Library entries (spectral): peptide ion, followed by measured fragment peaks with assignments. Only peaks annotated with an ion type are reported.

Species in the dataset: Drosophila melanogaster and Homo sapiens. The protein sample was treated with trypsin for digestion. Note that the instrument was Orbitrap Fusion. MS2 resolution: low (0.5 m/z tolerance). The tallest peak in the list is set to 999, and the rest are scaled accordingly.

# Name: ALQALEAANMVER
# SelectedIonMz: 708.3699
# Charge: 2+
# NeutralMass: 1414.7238
mass       I(rel)     label
157.2      288        a2
175.2      153        y1
185.2      225        b2
296.2      82         b3-NH3
304.2      84         y2
313.2      507        b3
367.2      69         b4-NH3
384.2      387        b4
403.2      86         y3
469.3      67         a5
497.3      90         b5
534.3      77         y4
607.3      197        y11-H2O++
648.3      214        y5
649.3      56         y5 isotope
719.3      394        y6
720.3      108        y6 isotope
790.3      641        y7
791.3      191        y7 isotope
901.4      72         y8-H2O
919.4      999        y8
920.3      329        y8 isotope
1032.4     602        y9
1033.4     250        y9 isotope
1103.5     560        y10
1104.4     265        y10 isotope
END
Match probability: 0.99

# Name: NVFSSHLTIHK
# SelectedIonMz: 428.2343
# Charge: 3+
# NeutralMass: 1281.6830
mass       I(rel)     label
110.2      369        imm(H)
120.2      687        imm(F)
129.1      780        y1-H2O
147.1      428        y1
186.2      999        a2
214.2      155        b2
266.2      215        y2-H2O
284.2      266        y2
374.9      259        y6++
397.3      134        y3
418.4      205        y7++
461.7      537        y8++
498.2      242        y4
535.3      266        b5 or y9++
611.2      218        y5
END
Match probability: 0.99

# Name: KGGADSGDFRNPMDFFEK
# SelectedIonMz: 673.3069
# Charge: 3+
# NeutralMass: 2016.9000
mass       I(rel)     label
120.2      656        imm(F)
129.1      584        y1-H2O
147.1      375        y1
258.2      220        y2-H2O
276.2      183        y2
423.3      112        y3
429.2      115        b5
570.2      249        y4
571.2      126        y4 isotope
666.0      999        y10++
685.2      145        y5
688.2      390        b8
689.3      201        b8 isotope
724.9      548        b14++
795.5      194        y13++
798.4      266        b15++
872.3      129        b16++
908.3      153        y16-NH3++ or y16-H2O++
936.5      222        b17++ or y17-H2O++
945.6      674        y17++
END
Match probability: 0.99

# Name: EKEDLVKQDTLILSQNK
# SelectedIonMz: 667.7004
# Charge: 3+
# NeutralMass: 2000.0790
mass       I(rel)     label
129.4      999        b2++
476.4      708        y4
477.4      179        y4 isotope
484.3      148        b4-H2O
571.4      229        y10-H2O++ or y5-H2O
589.4      925        y5
590.4      310        y5 isotope
597.3      133        b5-H2O
625.0      155        y16+++
644.4      151        y11++
650.5      197        b11++
662.0      463        precursor-H2O+++
696.3      276        b6-H2O
697.4      139        b6-H2O isotope
702.4      713        y6
703.3      303        y6 isotope
714.3      150        b6
808.4      136        y14++
815.4      246        y7
816.4      138        y7 isotope
863.7      161        y15-H2O++
872.6      467        y15++
916.4      169        y8
1031.5     158        y9
END
Match probability: 0.99